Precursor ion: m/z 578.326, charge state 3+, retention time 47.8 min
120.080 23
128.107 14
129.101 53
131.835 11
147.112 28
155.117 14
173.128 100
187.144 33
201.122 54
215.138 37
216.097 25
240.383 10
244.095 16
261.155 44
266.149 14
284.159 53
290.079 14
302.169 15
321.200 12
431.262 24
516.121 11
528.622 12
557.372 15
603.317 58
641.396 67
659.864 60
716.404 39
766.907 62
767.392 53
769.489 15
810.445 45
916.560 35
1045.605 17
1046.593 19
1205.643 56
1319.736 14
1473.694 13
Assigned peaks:
- 147.112: y1
- 261.155: y2
- 431.262: y4
- 641.396: y6
- 321.200: y6++
- 769.489: y7
- 916.560: y8
- 1045.605: y9
- 1205.643: y10
- 603.317: y10++
- 659.864: y11++
- 716.404: y12++
- 810.445: y14++
- 201.122: b2
- 302.169: b3
- 129.101: y1-H2O
- 284.159: b3-H2O
- 173.128: a2
- 187.144: int. TL-CO
- 215.138: int. TL
- 290.079: int. C(+57.02)E
- 120.080: imm. F
Candidate: LSTLIC(+57.02)EFKPIGINK, 99%
Explained intensity: 74%
Bonds covered: 12 of 14
Protein: Uncharacterized protein (CELE_ZK1127.3, Q23403)
Protein's organism: Caenorhabditis elegans
Observed mass: 1731.956 Da
Residues the ladder does not order: P10-I11, G12-I13

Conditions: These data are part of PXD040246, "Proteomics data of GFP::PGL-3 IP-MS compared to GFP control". Source species: Caenorhabditis elegans. Conditions of this sample: material: embryos; treatment: heat stress (26 °C); extract: GFP-Trap immunoprecipitation. Proteins were proteolysed with trypsin. Fragment spectra were generated by HCD and measured on Orbitrap Exploris 480.